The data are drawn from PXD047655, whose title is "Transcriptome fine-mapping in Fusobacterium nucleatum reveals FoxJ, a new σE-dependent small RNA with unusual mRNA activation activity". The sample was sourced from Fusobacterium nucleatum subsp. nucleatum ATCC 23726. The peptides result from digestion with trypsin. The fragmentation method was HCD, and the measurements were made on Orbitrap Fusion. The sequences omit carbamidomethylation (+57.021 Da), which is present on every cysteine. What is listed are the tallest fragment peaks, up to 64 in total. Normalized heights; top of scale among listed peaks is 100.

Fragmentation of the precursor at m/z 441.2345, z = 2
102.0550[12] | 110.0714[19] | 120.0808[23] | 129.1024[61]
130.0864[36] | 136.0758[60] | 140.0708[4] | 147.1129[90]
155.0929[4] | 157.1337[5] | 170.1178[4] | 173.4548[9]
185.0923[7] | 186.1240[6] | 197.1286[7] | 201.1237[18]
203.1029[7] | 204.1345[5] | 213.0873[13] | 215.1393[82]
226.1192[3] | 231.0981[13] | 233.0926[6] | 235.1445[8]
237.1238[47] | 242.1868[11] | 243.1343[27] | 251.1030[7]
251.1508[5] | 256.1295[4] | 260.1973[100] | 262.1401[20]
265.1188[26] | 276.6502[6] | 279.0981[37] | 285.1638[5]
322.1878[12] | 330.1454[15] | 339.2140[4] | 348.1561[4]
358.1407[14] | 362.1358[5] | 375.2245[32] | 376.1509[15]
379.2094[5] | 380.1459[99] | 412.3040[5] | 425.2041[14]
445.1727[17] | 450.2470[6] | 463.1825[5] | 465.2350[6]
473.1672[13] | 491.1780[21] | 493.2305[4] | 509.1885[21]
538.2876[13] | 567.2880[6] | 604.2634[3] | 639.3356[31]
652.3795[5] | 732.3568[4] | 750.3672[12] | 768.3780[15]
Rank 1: IETYDIK 98%
Chemical formula: C40H64N8O14; Precursor error: +0.3 ppm; Intensity explained: 72%; Bond coverage: 6 of 6; Protein match: Phosphoribosylformylglycinamidine synthase (purL, D5RA32); Organism: Fusobacterium nucleatum
Fragment annotation: y1 (147.1129), y2 (260.1973), y3 (375.2245), y4 (538.2876), y5 (639.3356), y6 (768.3780), b2 (243.1343), y1-H2O (129.1024), y1-NH3 (130.0864), y2-H2O (242.1868), y6-H2O (750.3672), b5-H2O (604.2634), a2 (215.1393), int(ET-CO) (203.1029), int(ET-H2O) (213.0873), int(ET) (231.0981), int(TY-CO) (237.1238), int(YD-CO) (251.1030), int(TY) (265.1188), int(YD) (279.0981), int(TYD-H2O) (362.1358), int(TYD) (380.1459), int(TYDI) (493.2305), int(ETYD) (509.1885), imm. E (102.0550), imm. Y (136.0758)